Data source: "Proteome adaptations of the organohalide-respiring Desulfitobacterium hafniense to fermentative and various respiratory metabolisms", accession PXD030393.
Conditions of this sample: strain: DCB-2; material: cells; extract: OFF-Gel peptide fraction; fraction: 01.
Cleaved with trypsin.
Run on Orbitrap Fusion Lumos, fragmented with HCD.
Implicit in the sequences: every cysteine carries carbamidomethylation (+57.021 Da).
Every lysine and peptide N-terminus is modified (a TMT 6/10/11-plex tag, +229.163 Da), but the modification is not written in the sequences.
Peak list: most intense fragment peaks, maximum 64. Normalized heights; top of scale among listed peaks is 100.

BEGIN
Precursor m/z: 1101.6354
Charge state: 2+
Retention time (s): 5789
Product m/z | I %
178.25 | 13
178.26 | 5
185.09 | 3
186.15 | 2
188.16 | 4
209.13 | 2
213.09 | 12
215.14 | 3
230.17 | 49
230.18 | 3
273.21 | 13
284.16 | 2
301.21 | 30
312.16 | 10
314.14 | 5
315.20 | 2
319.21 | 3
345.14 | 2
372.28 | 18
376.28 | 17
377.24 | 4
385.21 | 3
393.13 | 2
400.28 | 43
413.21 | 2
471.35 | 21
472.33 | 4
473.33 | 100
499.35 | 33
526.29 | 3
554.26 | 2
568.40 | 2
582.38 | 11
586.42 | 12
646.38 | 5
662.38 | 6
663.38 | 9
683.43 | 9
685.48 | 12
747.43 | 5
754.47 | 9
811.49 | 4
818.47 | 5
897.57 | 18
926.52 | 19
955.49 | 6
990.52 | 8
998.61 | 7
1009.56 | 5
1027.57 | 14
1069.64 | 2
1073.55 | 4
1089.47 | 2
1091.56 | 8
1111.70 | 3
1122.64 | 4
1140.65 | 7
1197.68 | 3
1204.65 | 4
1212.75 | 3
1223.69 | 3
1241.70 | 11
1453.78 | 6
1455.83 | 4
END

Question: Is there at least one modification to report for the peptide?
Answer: Yes, it has oxidation on M4.

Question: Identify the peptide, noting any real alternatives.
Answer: AVVM[+15.9949]TAGDTITPDVLPK
ID confidence: very high
Alternatives: none in contention

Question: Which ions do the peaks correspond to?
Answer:
376.28	y1
473.33	y2
586.42	y3
685.48	y4
897.57	y6
998.61	y7
1111.70	y8
1212.75	y9
1455.83	y12
301.21	b1
400.28	b2
499.35	b3
646.38	b4
747.43	b5
818.47	b6
990.52	b8
1091.56	b9
1204.65	b10
568.40	y3-H2O
582.38	b4-CH4SO
683.43	b5-CH4SO
754.47	b6-CH4SO
811.49	b7-CH4SO
926.52	b8-CH4SO
1027.57	b9-CH4SO
1073.55	b9-H2O
1140.65	b10-CH4SO
1241.70	b11-CH4SO
1453.78	b13-CH4SO
273.21	a1
372.28	a2
471.35	a3
1069.64	precursor-CH4SO 2+
185.09	int PD-CO
213.09	int PD
215.14	int TI
312.16	int PDV
314.14	int TPD
345.14	int TAGD
413.21	int TPDV
230.17	intact tag

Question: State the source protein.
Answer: Sigma54 specific transcriptional regulator, Fis family (Dhaf_4608, B8FXK8), residues 574 to 590.

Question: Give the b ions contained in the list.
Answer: b1, b2, b3, b4, b5, b6, b8, b9 and b10.